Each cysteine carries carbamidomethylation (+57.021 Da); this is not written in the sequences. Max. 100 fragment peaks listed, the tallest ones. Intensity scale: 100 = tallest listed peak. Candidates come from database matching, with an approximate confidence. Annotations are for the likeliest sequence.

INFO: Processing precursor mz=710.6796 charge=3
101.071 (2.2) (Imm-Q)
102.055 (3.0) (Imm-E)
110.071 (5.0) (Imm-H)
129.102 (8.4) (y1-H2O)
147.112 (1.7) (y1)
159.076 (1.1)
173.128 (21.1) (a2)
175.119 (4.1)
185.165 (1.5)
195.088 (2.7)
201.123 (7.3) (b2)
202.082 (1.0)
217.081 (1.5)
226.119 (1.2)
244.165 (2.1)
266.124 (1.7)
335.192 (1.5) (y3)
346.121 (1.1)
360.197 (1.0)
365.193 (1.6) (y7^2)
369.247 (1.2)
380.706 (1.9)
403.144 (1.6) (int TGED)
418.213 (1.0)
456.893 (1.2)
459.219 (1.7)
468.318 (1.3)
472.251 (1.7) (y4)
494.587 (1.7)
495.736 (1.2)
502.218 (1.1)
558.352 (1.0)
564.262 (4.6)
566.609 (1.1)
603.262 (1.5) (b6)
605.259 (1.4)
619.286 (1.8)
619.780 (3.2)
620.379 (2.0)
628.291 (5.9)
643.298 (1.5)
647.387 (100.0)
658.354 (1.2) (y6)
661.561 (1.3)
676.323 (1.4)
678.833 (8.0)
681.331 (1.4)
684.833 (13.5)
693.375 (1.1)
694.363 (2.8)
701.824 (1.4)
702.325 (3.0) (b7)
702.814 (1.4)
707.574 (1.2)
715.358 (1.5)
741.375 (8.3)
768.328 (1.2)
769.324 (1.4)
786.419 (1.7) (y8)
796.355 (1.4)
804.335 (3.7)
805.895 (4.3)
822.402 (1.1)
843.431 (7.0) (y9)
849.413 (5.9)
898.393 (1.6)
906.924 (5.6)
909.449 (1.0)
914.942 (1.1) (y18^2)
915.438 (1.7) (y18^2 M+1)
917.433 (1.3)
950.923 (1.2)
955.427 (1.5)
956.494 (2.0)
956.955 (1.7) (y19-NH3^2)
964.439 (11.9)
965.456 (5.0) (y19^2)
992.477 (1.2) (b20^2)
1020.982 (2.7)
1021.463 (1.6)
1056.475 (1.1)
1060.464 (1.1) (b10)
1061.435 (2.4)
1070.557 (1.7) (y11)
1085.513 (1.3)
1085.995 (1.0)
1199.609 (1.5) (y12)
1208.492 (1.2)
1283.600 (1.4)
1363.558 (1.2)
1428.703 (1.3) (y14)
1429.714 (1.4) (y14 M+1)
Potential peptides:
  TVTGEDVTQENLGGASVHSTK, probability 99%
PTMs: none
Theoretical neutral mass: 2129.0237 Da
Share of listed intensity explained: 25%
Cleavages seen: 13 of 20
Measured neutral mass: 2129.017 Da
Residues the ladder does not order: T1-V2, G4-D6, T8-Q9, N11-L12, S16-V17, S19-T20

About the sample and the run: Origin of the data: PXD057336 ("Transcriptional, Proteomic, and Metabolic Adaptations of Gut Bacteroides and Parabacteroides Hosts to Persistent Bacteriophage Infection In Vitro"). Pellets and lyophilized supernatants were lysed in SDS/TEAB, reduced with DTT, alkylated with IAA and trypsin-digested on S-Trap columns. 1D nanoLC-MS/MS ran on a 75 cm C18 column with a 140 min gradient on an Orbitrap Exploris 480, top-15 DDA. The sample was digested using trypsin. How were the spectra acquired? On Orbitrap Exploris 480, using HCD.